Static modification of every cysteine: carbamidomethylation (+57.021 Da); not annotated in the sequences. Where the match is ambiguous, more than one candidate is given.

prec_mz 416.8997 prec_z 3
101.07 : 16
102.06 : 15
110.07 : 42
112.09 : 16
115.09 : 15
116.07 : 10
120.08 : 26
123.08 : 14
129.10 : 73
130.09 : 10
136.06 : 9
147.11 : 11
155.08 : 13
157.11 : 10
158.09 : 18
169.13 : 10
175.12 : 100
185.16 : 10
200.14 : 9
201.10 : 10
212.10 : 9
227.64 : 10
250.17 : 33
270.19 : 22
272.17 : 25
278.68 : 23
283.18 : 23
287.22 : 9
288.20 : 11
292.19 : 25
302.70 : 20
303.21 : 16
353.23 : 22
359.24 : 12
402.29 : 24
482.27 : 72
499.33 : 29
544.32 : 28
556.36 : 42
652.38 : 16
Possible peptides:
1. RIT(ph)ELGPVKR, very high
Mods: phosphorylation on T3 | Molecular formula: C51H94N17O17P | Theoretical neutral mass: 1247.6751 Da | Precursor error: +1.7 ppm | Matched intensity: 49% | Bond coverage: 6 of 9 | Taxon: Neurospora crassa | Measured neutral mass: 1247.677 Da
Annotated peaks: imm E = 102.06, imm R-NH3 = 112.09, int. GP = 155.08, y_1-H2O+ = 157.11, y_1-NH3+ = 158.09, y_1+ = 175.12, y_4++ = 250.17, b_2+ = 270.19, y_5++ = 278.68, y_2+ = 303.21, b_3-H3PO4+ = 353.23, y_3+ = 402.29, b_4-H3PO4+ = 482.27, y_5+ = 556.36, b_6-H3PO4+ = 652.38

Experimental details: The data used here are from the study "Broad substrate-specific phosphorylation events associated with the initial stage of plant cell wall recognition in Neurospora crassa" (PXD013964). The specimen is from Neurospora crassa. Experimental condition: strain: FGSC 2489; genotype: wild type; medium: Vogel's salts, pre-grown on 2% sucrose; treatment: D-glucose; dose: 2 mM; time: 2 minute; extract: IMAC phosphopeptide enrichment. The digestion used trypsin. The spectra were recorded on Q Exactive.